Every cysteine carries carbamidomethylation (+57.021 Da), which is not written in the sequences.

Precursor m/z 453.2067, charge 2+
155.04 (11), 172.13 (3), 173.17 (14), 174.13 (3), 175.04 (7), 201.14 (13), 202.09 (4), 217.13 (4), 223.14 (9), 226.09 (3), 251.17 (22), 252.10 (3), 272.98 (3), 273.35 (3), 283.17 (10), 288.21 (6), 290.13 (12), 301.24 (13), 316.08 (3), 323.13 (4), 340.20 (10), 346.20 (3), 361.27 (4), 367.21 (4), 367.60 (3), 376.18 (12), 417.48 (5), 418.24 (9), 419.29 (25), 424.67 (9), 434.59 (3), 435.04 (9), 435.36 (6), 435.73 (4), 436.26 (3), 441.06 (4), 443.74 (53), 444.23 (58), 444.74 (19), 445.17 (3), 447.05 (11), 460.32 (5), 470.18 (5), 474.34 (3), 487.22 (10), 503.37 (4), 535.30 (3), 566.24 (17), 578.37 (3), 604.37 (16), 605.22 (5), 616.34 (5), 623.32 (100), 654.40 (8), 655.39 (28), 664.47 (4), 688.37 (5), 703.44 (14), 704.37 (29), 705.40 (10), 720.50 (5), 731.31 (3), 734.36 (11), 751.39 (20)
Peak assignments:
* 290.13 = y2 +DR
* 419.29 = y3 +E
* 566.24 = y4 +F
* 623.32 = y5 +G
* 751.39 = y6 +Q
* 376.18 = y6^2
* 424.67 = y7^2 +P
* 155.04 = b2 +GP
* 283.17 = b3 +Q
* 340.20 = b4 +G
* 487.22 = b5 +F
* 616.34 = b6 +E
* 731.31 = b7 +D
* 734.36 = y6-17
* 323.13 = b4-17
* 470.18 = b5-17
* 444.23 = precursor-18^2
Sequence: GPQGFEDR
Conf.: 99%
Theoretical neutral mass: 904.4039 Da
Matched intensity: 45%
Cleavages seen: 7 of 7
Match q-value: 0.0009
Precursor neutral mass: 904.399 Da

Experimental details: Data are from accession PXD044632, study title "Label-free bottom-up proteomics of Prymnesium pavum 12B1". organism=Prymnesium parvum. Sample details: strain: 12B1; material: lyophilized cell pellet; extract: tryptic peptides (urea/SDS lysate). Digest: trypsin. Acquired on Orbitrap Fusion with CID. MS2 resolution: low (0.5 m/z tolerance).